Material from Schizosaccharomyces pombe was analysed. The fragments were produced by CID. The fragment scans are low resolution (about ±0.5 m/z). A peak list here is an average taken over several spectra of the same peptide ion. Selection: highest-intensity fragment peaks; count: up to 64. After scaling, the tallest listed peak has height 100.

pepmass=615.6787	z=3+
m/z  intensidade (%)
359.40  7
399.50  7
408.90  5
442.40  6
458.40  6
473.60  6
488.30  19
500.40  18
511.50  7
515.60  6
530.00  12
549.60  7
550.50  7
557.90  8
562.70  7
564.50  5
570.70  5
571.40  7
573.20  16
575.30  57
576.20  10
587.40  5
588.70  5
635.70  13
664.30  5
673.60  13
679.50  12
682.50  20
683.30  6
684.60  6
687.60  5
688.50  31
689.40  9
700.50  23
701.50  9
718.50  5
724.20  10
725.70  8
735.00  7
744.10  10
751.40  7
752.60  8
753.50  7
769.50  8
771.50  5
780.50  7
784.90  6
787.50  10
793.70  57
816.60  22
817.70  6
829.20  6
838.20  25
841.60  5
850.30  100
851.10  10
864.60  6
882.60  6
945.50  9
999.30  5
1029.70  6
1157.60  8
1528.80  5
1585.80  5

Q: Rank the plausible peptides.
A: AVDLTSLSLEQLSEVIK (confidence 0.99)

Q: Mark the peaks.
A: [(359.40, "y3+"), (488.30, "y4+"), (575.30, "y5+"), (688.50, "y6+"), (816.60, "y7+"), (408.90, "y7++"), (945.50, "y8+"), (473.60, "y8++"), (530.00, "y9++"), (573.20, "y10++"), (673.60, "y12++"), (724.20, "y13++"), (780.50, "y14++"), (838.20, "y15++"), (500.40, "b5+"), (587.40, "b6+"), (700.50, "b7+"), (787.50, "b8+"), (1029.70, "b10+"), (515.60, "b10++"), (1157.60, "b11+"), (635.70, "b12++"), (679.50, "b13++"), (744.10, "b14++"), (1585.80, "b15+"), (793.70, "b15++"), (850.30, "b16++"), (564.50, "y10-H2O++"), (682.50, "b7-H2O+"), (769.50, "b8-H2O+"), (882.60, "b9-H2O+"), (735.00, "b14-H2O++"), (576.20, "y5+ 13C"), (689.40, "y6+ 13C"), (701.50, "b7+ 13C"), (817.70, "y7+ 13C")]